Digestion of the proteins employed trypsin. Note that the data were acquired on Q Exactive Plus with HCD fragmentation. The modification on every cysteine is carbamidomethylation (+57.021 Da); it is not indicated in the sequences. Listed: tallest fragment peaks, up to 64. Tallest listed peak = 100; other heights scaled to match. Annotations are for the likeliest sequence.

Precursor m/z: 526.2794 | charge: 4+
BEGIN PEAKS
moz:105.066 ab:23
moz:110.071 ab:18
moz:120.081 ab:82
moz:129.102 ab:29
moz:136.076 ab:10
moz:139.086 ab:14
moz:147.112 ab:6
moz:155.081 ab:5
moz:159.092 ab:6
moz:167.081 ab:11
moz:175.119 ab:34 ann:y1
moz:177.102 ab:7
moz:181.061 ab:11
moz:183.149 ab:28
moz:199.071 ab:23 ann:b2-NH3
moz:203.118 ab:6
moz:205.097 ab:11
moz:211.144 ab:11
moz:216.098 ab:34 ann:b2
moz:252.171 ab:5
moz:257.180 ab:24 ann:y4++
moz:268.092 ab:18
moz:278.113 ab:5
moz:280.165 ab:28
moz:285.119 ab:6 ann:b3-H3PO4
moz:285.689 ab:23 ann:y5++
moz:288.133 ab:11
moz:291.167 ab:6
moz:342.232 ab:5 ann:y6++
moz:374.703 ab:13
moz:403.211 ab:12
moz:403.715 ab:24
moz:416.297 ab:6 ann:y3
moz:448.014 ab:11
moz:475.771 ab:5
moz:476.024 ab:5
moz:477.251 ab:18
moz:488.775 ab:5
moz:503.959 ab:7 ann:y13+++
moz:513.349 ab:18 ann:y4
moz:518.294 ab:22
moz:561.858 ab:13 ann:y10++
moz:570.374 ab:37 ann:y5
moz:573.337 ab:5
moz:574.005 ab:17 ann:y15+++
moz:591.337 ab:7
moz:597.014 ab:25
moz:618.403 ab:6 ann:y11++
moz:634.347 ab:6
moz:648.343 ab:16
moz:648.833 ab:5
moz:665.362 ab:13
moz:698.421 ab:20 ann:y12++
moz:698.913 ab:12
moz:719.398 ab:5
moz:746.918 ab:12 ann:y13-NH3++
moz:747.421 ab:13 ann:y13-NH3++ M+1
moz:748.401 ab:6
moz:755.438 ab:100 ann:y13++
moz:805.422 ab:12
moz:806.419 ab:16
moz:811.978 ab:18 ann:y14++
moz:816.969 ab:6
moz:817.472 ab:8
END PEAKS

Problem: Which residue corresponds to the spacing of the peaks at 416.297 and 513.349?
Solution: Observed 97.052, residue mass 97.053, matched to proline (P).

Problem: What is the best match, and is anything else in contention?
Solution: SQS(ph)PINCIRPSVLGPLKR [0.99]

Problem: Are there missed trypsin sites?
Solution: 1, after K17.

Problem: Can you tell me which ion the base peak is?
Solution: The annotation at m/z 755.438 is y13++, which stands for the last 13 residues (NCIRPSVLGPLKR), charge 2+.